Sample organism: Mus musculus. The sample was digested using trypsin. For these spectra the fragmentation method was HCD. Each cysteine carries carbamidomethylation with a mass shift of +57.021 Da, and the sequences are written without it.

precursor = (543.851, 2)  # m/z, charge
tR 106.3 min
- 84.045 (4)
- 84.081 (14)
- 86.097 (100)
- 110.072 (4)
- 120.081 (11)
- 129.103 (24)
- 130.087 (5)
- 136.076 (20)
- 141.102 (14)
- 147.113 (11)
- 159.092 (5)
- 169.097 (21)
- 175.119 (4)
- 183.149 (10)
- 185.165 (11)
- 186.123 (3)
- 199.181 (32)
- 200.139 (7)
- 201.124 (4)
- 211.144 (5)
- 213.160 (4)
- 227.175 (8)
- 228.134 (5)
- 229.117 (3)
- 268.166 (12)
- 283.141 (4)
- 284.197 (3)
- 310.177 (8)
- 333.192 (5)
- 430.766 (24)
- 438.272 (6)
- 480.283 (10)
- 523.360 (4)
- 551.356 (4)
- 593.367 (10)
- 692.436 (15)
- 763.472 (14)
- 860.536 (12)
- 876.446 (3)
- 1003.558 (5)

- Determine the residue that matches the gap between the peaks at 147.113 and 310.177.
  gap=163.064; residue=tyrosine (Y); residue mass=163.063

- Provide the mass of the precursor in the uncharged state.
  First m/z − 1.00728, then × 2: 1085.687 Da.

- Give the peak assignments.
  {"147.113": "y1 +K", "310.177": "y2 +Y", "480.283": "y4 +GL", "593.367": "y5 +L", "692.436": "y6 +V", "763.472": "y7 +A", "430.766": "y8 2+ +P", "227.175": "b2 +LL", "129.103": "y1-H2O", "130.087": "y1-NH3", "199.181": "a2", "141.102": "int. PA-CO", "169.097": "int. PA", "183.149": "int. LP-CO", "185.165": "int. VL-CO", "211.144": "int. LP", "213.160": "int. VL", "268.166": "int. PAV", "284.197": "int. AVL", "438.272": "int. PAVLG", "551.356": "int. PAVLGL", "84.081": "imm(K-NH3)", "86.097": "imm(L/I)", "136.076": "imm(Y)"}

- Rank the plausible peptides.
    LLPAVLGLYK [0.99]

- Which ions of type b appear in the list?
  b2.